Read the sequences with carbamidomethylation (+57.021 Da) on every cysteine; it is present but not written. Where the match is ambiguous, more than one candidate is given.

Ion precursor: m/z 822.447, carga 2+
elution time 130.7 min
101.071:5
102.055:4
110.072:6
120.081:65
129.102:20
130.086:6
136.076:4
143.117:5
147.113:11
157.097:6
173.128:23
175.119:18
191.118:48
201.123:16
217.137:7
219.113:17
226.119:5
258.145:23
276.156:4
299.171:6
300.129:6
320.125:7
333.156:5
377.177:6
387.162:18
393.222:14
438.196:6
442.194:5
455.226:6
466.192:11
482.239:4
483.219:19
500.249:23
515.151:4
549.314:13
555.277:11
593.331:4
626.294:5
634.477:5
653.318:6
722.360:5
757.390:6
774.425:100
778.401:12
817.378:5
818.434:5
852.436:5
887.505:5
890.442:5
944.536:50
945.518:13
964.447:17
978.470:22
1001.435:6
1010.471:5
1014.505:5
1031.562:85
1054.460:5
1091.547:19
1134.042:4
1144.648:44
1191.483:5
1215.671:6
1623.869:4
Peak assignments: 101.07 immonium Q, 120.08 immonium F, 129.10 internal GV-CO, 157.10 internal GV, 173.13 a2, 175.12 y1, 191.12 internal FA-CO, 201.12 b2, 219.11 internal FA, 226.12 internal PQ, 258.15 internal LSG, 299.17 internal NAL, 300.13 internal NNA, 387.16 internal SNNA, 393.22 y3, 482.24 b5-H2O, 483.22 b5-NH3, 500.25 b5, 549.31 y5, 757.39 b8, 774.43 y7, 887.51 y8, 944.54 y9, 1031.56 y10, 1144.65 y11, 1215.67 y12
Call: LSNNALSGLPQGVFAR
Certainty: secure, 99%
Molecular formula: C72H118N22O22; Theoretical neutral mass: 1642.8791 Da; Explained intensity: 70%; Cleavages seen: 10 of 15; Measured neutral mass: 1642.879 Da

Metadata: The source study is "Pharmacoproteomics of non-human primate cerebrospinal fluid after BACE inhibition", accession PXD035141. organism=Macaca mulatta. The digest was prepared with trypsin. How were the spectra acquired? On Q Exactive, using HCD.